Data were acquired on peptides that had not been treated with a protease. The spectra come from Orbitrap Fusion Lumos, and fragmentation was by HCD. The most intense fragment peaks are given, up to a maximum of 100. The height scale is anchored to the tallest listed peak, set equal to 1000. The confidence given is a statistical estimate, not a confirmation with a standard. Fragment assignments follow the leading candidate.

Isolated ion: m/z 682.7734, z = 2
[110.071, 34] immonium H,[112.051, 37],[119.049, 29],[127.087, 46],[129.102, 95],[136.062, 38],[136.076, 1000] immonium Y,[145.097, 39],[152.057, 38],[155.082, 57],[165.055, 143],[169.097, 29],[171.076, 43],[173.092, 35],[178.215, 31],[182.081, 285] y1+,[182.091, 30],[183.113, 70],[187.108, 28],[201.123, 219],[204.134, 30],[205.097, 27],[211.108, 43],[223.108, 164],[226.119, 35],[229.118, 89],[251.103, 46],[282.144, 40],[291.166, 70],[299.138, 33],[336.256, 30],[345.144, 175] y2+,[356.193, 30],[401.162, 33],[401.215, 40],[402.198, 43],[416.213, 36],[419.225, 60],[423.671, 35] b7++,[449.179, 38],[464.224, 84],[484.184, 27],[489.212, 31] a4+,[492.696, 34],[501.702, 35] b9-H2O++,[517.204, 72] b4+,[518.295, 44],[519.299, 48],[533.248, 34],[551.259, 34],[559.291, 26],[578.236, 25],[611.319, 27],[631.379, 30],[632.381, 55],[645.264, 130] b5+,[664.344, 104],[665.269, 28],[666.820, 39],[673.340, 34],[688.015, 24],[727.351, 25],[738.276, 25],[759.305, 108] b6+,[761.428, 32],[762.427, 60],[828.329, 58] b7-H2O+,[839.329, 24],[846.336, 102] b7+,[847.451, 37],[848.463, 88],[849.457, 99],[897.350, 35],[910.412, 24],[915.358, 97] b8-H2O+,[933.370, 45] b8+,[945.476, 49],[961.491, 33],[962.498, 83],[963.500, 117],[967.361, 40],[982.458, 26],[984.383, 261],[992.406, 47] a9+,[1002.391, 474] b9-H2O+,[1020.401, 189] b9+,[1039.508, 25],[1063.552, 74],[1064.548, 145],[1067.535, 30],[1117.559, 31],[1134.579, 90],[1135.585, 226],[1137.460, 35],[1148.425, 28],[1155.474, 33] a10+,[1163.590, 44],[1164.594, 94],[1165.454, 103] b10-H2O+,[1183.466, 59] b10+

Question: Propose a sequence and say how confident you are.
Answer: YTDHQNSSSYY
P(correct): 99%

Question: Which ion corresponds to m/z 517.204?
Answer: For m/z 517.204, the assignment is b4+: the first 4 residues (YTDH), charge 1+.

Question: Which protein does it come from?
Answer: Transcription factor SOX-9 (SOX9, P48436), residues 442 to 452.